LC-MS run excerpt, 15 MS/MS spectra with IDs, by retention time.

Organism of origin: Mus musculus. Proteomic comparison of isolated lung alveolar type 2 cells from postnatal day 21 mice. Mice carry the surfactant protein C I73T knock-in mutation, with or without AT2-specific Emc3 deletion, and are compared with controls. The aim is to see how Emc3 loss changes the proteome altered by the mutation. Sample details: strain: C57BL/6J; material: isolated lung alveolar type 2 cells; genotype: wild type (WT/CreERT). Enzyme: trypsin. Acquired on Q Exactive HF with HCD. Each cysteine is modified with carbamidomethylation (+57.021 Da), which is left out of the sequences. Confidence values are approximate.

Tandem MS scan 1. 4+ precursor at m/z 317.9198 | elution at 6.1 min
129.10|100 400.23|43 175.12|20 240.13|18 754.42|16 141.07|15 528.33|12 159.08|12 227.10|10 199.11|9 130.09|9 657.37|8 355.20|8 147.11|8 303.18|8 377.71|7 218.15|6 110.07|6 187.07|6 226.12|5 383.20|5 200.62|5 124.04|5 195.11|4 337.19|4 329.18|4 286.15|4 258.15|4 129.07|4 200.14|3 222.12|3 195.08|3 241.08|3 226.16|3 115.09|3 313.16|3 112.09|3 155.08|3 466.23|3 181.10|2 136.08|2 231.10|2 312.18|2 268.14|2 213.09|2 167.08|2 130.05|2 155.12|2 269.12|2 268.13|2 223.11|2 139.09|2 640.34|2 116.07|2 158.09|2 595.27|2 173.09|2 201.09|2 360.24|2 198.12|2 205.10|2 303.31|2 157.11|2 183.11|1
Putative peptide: AGEEKPEKPQR, probability 90%
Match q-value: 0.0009; Order not shown by the fragments: A1-G2, E3-K5
Marked peaks: 175.12 = y1 +R, 303.18 = y2 +Q, 400.23 = y3 +P, 200.62 = y3^2+, 528.33 = y4 +K, 657.37 = y5 +E, 754.42 = y6 +P, 377.71 = y6^2+, 129.07 = b2 +AG, 157.11 = y1-18, 158.09 = y1-17, 286.15 = y2-17, 383.20 = y3-17, 640.34 = y5-17, 595.27 = b6-17, 337.19 = int(EKP-18), 355.20 = int(EKP), 112.09 = Imm-R-17

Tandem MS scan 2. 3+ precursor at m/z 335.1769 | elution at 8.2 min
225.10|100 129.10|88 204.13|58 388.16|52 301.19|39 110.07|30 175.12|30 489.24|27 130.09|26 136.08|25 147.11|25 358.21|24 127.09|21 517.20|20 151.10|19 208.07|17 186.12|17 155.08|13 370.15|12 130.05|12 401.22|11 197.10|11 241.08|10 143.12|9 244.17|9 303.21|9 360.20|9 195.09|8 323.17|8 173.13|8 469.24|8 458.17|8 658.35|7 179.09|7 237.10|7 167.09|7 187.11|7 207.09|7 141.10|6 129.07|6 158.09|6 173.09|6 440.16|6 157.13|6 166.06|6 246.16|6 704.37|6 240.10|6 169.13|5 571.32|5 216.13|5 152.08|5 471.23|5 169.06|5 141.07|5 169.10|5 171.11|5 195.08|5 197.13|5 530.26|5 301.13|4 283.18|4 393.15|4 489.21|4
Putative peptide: EGLSKENAR, probability 90%
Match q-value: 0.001; Order not shown by the fragments: E1-L3, S4-K5
Marked peaks: 175.12 = y1 +R, 246.16 = y2 +A, 360.20 = y3 +N, 489.24 = y4 +E, 704.37 = y6 +SK, 158.09 = y1-17, 471.23 = y4-18, 169.06 = b2-18

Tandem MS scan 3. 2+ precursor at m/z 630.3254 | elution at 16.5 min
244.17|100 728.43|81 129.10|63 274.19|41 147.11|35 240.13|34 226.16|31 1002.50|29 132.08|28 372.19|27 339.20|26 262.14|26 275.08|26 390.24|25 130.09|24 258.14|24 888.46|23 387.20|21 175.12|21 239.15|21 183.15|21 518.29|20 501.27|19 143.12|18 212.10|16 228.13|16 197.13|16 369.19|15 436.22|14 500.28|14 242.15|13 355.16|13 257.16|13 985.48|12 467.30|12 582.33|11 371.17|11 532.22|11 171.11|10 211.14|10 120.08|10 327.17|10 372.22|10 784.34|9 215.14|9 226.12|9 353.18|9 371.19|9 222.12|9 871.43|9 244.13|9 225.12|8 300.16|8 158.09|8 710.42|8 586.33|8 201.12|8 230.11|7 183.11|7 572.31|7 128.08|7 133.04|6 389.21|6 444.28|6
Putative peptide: SGINCPIQKDK, probability 99%
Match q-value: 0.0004; Order not shown by the fragments: S1-I3, P6-I7
Marked peaks: 147.11 = y1 +K, 262.14 = y2 +D, 390.24 = y3 +K, 518.29 = y4 +Q, 728.43 = y6 +PI, 888.46 = y7 +C, 1002.50 = y8 +N, 258.14 = b3 +SGI, 372.19 = b4 +N, 532.22 = b5 +C, 129.10 = y1-18, 130.09 = y1-17, 244.13 = y2-18, 372.22 = y3-18, 500.28 = y4-18, 501.27 = y4-17, 710.42 = y6-18, 871.43 = y7-17, 436.22 = y7-17^2+, 985.48 = y8-17, 240.13 = b3-18, 355.16 = b4-17, 339.20 = int(PIQ), 371.17 = int(CPI), 467.30 = int(PIQK), 582.33 = int(PIQKD), 133.04 = Imm-C(cam)

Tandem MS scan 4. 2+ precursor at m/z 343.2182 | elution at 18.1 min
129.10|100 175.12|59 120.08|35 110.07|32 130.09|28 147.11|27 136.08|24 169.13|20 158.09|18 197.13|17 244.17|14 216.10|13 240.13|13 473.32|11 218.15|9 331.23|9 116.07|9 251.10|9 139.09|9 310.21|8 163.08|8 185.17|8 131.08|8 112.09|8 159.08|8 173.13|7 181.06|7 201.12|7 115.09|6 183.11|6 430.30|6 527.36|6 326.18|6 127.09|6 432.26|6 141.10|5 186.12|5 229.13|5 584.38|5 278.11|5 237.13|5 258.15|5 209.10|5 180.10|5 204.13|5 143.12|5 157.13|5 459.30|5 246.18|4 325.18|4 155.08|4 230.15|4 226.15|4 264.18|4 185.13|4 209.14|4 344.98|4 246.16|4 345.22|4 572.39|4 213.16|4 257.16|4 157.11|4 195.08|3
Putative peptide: TGPVLAK, probability 99%
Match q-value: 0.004; Order not shown by the fragments: none
Marked peaks: 147.11 = y1 +K, 218.15 = y2 +A, 331.23 = y3 +L, 430.30 = y4 +V, 527.36 = y5 +P, 264.18 = y5^2+, 584.38 = y6 +G, 159.08 = b2 +TG, 129.10 = y1-18, 130.09 = y1-17, 201.12 = y2-17, 131.08 = a2

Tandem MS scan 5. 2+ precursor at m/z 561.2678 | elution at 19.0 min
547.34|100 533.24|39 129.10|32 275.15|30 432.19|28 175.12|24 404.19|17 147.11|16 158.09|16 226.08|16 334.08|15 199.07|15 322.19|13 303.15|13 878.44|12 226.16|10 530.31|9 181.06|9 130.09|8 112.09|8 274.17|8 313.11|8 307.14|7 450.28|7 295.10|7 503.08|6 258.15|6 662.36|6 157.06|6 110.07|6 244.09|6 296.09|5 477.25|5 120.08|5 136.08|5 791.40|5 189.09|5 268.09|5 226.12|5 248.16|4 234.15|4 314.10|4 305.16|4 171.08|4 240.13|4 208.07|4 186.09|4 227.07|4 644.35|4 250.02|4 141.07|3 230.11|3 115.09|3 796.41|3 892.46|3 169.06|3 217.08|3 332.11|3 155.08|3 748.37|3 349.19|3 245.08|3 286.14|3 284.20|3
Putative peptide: NASTAAEGLCK, probability 90%
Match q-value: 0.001; Order not shown by the fragments: N1-A2, S3-T4, A5-E7, G8-L9
Marked peaks: 147.11 = y1 +K, 307.14 = y2 +C, 477.25 = y4 +GL, 748.37 = y7 +AAE, 186.09 = b2 +NA, 129.10 = y1-18, 130.09 = y1-17, 169.06 = b2-17, 158.09 = a2

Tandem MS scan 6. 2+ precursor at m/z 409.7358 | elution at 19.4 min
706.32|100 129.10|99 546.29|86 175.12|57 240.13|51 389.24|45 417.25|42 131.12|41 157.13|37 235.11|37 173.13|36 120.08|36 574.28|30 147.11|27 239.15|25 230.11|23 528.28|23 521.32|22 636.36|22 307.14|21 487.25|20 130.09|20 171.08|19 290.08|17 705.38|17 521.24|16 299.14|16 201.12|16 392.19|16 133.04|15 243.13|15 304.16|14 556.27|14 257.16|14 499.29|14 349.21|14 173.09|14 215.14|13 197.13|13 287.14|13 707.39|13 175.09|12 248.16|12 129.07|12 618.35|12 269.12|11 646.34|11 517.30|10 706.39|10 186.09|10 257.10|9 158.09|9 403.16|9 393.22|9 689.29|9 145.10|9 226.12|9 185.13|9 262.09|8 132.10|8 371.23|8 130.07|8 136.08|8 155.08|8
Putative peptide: ISTQKEI, probability 90%
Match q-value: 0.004; Order not shown by the fragments: K5-E6
Marked peaks: 132.10 = y1 +I, 389.24 = y3 +KE, 517.30 = y4 +Q, 618.35 = y5 +T, 705.38 = y6 +S, 201.12 = b2 +IS, 243.13 = y2-18, 371.23 = y3-18, 499.29 = y4-18, 173.13 = a2

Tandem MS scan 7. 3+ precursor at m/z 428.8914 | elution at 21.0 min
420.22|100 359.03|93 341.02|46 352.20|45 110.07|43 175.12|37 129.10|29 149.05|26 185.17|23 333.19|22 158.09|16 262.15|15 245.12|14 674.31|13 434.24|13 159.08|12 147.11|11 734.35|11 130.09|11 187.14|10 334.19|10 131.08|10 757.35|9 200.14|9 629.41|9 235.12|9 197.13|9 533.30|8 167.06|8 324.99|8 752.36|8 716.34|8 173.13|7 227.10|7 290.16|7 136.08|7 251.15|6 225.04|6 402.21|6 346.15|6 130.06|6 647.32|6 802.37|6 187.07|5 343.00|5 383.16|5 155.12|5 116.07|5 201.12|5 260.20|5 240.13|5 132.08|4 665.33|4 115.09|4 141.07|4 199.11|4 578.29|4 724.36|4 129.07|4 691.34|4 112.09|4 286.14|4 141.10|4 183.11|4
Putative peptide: TIHPESSISASR, probability 99%
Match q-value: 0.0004; Order not shown by the fragments: T1-H3, P4-E5
Marked peaks: 175.12 = y1 +R, 262.15 = y2 +S, 333.19 = y3 +A, 420.22 = y4 +S, 533.30 = y5 +I, 352.20 = b3 +TIH, 578.29 = b5 +PE, 665.33 = b6 +S, 752.36 = b7 +S, 158.09 = y1-17, 245.12 = y2-17, 402.21 = y4-18, 197.13 = b2-18, 334.19 = b3-18, 647.32 = b6-18, 734.35 = b7-18, 187.14 = a2, 724.36 = a7, 131.08 = int(SA-28), 141.07 = int(SA-18), 159.08 = int(SA), 173.13 = int(SI-28), 183.11 = int(SI-18), 199.11 = int(PE-28), 201.12 = int(SI), 227.10 = int(PE), 235.12 = int(HP), 251.15 = int(IH), 110.07 = Imm-H, 112.09 = Imm-R-17

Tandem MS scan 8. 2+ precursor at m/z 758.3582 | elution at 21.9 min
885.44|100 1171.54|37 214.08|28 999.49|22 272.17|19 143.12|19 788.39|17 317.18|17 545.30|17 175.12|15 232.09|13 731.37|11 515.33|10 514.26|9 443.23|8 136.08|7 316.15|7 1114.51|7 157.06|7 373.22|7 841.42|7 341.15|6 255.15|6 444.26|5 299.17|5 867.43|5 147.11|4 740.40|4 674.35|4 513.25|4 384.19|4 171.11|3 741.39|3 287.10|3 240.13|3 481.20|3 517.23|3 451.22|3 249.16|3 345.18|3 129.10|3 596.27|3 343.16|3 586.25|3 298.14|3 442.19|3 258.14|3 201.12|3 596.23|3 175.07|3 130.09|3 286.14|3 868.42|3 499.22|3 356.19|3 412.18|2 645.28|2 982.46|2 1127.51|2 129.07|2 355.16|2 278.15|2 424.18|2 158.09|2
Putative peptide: SSGIGDNPGGETATPR, probability 99%
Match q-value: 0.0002; Order not shown by the fragments: none
Marked peaks: 175.12 = y1 +R, 272.17 = y2 +P, 373.22 = y3 +T, 444.26 = y4 +A, 545.30 = y5 +T, 674.35 = y6 +E, 731.37 = y7 +G, 788.39 = y8 +G, 885.44 = y9 +P, 443.23 = y9^2+, 999.49 = y10 +N, 1114.51 = y11 +D, 1171.54 = y12 +G, 175.07 = b2 +SS, 232.09 = b3 +G, 345.18 = b4 +I, 517.23 = b6 +GD, 158.09 = y1-17, 255.15 = y2-17, 356.19 = y3-17, 867.43 = y9-18, 868.42 = y9-17, 982.46 = y10-17, 157.06 = b2-18, 214.08 = b3-18, 384.19 = b5-18, 499.22 = b6-18, 317.18 = a4, 143.12 = int(GI-28), 171.11 = int(GI), 240.13 = int(SGI-18), 258.14 = int(SGI), 286.14 = int(IGD), 287.10 = int(GDN), 341.15 = int(PGGE), 343.16 = int(GIGD), 442.19 = int(PGGET)

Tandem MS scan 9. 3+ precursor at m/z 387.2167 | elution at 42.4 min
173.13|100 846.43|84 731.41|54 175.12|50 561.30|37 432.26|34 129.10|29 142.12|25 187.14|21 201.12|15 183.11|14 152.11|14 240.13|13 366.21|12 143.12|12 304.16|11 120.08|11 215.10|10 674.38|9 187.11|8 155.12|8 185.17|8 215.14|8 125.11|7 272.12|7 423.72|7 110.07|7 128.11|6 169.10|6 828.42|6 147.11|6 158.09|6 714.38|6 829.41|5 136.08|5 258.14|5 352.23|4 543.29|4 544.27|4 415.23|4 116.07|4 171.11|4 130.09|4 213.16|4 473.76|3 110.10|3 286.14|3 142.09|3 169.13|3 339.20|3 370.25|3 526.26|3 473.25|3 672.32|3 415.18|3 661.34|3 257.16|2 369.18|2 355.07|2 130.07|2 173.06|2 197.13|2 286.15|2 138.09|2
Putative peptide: LTVDGLEKER, probability 99%
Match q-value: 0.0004; Order not shown by the fragments: L1-T2
Marked peaks: 175.12 = y1 +R, 304.16 = y2 +E, 432.26 = y3 +K, 561.30 = y4 +E, 674.38 = y5 +L, 731.41 = y6 +G, 366.21 = y6^2+, 846.43 = y7 +D, 423.72 = y7^2+, 473.25 = y8^2+ +V, 215.14 = b2 +LT, 158.09 = y1-17, 286.15 = y2-18, 415.23 = y3-17, 543.29 = y4-18, 544.27 = y4-17, 714.38 = y6-17, 828.42 = y7-18, 829.41 = y7-17, 197.13 = b2-18, 187.14 = a2, 143.12 = int(GL-28), 171.11 = int(GL), 173.06 = int(DG), 173.13 = int(TV-28), 183.11 = int(TV-18), 187.11 = int(VD-28), 201.12 = int(TV), 215.10 = int(VD), 240.13 = int(EK-18), 258.14 = int(EK), 272.12 = int(VDG), 286.14 = int(DGL), 415.18 = int(DGLE)

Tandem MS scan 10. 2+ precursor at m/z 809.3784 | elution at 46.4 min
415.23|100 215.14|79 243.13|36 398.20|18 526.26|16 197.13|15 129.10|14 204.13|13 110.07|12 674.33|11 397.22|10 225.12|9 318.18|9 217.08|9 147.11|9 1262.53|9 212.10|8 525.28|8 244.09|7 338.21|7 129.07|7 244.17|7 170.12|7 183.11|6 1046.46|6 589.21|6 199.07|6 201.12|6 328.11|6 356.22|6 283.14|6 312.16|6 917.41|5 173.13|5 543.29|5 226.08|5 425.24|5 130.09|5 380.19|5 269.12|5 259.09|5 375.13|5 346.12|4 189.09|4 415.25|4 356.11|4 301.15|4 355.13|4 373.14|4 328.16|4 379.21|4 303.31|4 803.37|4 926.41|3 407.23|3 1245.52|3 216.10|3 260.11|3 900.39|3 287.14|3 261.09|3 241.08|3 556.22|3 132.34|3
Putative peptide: EILSEENEMQPNGK, probability 99%
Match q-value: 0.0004; Order not shown by the fragments: E1-I2, S4-E5
Marked peaks: 147.11 = y1 +K, 204.13 = y2 +G, 318.18 = y3 +N, 415.23 = y4 +P, 543.29 = y5 +Q, 674.33 = y6 +M, 803.37 = y7 +E, 917.41 = y8 +N, 1046.46 = y9 +E, 1262.53 = y11 +SE, 243.13 = b2 +EI, 356.22 = b3 +L, 129.10 = y1-18, 130.09 = y1-17, 301.15 = y3-17, 397.22 = y4-18, 398.20 = y4-17, 526.26 = y5-17, 900.39 = y8-17, 1245.52 = y11-17, 225.12 = b2-18, 338.21 = b3-18, 425.24 = b4-18, 926.41 = b8-18, 215.14 = a2, 173.13 = int(LS-28), 183.11 = int(LS-18), 189.09 = int(SE-28), 199.07 = int(SE-18), 201.12 = int(LS), 212.10 = int(PN), 216.10 = int(EN-28), 217.08 = int(SE), 226.08 = int(EN-18), 241.08 = int(EE-18), 244.09 = int(EN), 259.09 = int(EE), 260.11 = int(MQ), 261.09 = int(EM), 269.12 = int(PNG), 328.11 = int(SEE-18), 346.12 = int(SEE), 355.13 = int(EEN-18), 373.14 = int(EEN), 375.13 = int(NEM)

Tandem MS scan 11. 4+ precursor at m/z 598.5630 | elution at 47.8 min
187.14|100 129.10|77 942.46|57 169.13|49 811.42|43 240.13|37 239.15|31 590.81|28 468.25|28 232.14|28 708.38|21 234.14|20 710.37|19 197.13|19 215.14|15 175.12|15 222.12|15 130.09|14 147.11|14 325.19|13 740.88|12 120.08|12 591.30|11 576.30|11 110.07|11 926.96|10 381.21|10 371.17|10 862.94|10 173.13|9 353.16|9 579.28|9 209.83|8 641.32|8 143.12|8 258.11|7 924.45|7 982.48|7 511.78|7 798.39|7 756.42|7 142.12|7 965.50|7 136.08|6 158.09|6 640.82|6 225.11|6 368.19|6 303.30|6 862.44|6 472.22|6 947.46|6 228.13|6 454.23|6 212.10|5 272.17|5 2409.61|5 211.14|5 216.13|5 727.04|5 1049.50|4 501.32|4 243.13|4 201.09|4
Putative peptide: TLPVQEKDTVEESARPHLEGR, probability 99%
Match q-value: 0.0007; Order not shown by the fragments: T1-L2, P3-Q5, T9-V10, S13-R15, P16-E19
Marked peaks: 175.12 = y1 +R, 232.14 = y2 +G, 708.38 = y6, 511.78 = y9^2+ +SAR, 576.30 = y10^2+ +E, 640.82 = y11^2+ +E, 740.88 = y13^2+ +TV, 798.39 = y14^2+ +D, 862.44 = y15^2+ +K, 926.96 = y16^2+ +E, 215.14 = b2 +TL, 158.09 = y1-17, 982.48 = y17-17^2+, 197.13 = b2-18, 187.14 = a2, 325.19 = int(PVQ), 454.23 = int(PVQE), 110.07 = Imm-H, 641.32 = y11^2+ isotope, 862.94 = y15^2+ isotope

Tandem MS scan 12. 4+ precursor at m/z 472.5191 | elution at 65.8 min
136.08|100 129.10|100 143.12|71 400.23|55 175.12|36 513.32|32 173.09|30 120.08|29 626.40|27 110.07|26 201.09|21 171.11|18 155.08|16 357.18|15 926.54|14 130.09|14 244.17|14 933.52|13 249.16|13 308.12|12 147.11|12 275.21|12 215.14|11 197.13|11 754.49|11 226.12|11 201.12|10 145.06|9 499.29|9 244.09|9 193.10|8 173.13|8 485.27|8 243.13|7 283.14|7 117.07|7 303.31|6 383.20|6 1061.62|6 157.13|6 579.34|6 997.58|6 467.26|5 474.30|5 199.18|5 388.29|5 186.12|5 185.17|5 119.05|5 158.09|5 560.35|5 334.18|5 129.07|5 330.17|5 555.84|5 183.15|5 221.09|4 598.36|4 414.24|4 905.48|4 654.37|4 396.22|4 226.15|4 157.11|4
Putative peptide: AVAELENVKSESELLKK, probability 90%
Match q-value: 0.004; Order not shown by the fragments: A1-V2, A3-V8, S10-L14
Marked peaks: 147.11 = y1 +K, 275.21 = y2 +K, 388.29 = y3 +L, 933.52 = y8, 467.26 = y8^2+, 1061.62 = y9 +K, 171.11 = b2 +AV, 129.10 = y1-18, 130.09 = y1-17, 143.12 = a2
Likely interfering peptide: SGYLAGDKLLPQR, charge 3, m/z 473.27; its peaks: 145.06 = b2, 175.12 = y1, 308.12 = b3, 400.23 = y3, 513.32 = y4, 626.40 = y5, 754.49 = y6, 905.48 = b9, 926.54 = y8, 997.58 = y9

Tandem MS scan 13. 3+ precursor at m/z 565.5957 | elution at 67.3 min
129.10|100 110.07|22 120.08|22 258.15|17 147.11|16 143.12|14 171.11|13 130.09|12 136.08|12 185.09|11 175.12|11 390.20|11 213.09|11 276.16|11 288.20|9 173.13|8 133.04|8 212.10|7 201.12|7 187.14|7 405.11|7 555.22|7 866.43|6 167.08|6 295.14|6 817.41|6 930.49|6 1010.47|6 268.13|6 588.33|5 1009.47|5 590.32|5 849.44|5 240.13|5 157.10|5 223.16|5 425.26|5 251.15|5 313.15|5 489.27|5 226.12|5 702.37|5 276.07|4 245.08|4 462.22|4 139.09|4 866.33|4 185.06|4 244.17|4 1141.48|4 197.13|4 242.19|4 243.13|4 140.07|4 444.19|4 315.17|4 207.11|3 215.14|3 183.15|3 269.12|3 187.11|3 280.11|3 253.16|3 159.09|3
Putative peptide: QSDNQICFNYHIR, probability 99%
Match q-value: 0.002; Order not shown by the fragments: Q1-I6
Marked peaks: 175.12 = y1 +R, 288.20 = y2 +I, 425.26 = y3 +H, 588.33 = y4 +Y, 702.37 = y5 +N, 849.44 = y6 +F, 1009.47 = y7 +C, 555.22 = b5-18, 110.07 = Imm-H, 120.08 = Imm-F, 133.04 = Imm-C(cam), 136.08 = Imm-Y, 1010.47 = y7 isotope

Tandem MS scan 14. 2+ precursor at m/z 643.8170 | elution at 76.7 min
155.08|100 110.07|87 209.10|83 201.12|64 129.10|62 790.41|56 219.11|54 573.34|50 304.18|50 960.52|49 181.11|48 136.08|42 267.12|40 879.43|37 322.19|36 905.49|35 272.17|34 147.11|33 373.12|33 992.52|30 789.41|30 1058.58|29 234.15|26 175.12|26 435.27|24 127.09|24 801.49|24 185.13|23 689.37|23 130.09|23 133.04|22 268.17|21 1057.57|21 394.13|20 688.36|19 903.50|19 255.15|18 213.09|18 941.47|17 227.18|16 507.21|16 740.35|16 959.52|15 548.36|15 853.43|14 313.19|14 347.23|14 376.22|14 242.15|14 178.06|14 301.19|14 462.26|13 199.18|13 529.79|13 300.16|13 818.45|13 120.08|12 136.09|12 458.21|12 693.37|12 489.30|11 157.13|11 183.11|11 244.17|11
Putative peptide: YMIGEIQYGGR, probability 90%
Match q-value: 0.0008; Order not shown by the fragments: Y1-M2, G4-E5, I6-G10
Marked peaks: 175.12 = y1 +R, 693.37 = y6, 879.43 = y8 +GE, 992.52 = y9 +I, 267.12 = a2, 136.08 = Imm-Y
Likely interfering peptide: HALIIYDDLSK, charge 2, m/z 644.35; its peaks: 147.11 = y1, 209.10 = b2, 234.15 = y2, 322.19 = b3, 347.23 = y3, 435.27 = b4, 462.26 = y4, 548.36 = b5, 740.35 = y6, 853.43 = y7, 941.47 = b8

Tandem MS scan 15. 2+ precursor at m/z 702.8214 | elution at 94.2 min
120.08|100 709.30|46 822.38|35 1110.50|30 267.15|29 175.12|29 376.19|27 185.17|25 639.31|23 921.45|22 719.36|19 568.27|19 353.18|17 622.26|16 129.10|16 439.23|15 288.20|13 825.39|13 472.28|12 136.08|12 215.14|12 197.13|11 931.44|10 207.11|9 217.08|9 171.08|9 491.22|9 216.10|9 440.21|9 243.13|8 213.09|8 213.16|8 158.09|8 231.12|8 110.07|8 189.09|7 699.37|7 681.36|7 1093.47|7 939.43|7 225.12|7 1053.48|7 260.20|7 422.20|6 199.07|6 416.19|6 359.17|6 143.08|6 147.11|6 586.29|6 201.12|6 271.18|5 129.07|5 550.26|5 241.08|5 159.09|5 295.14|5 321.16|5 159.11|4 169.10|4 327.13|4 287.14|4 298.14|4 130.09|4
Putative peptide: FFGNNWAETYR, probability 99%
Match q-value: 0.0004; Order not shown by the fragments: T9-Y10
Marked peaks: 175.12 = y1 +R, 439.23 = y3 +TY, 568.27 = y4 +E, 639.31 = y5 +A, 825.39 = y6 +W, 939.43 = y7 +N, 1053.48 = y8 +N, 1110.50 = y9 +G, 295.14 = b2 +FF, 158.09 = y1-17, 321.16 = y2-17, 422.20 = y3-17, 550.26 = y4-18, 1093.47 = y9-17, 267.15 = a2, 120.08 = Imm-F, 136.08 = Imm-Y, 159.09 = Imm-W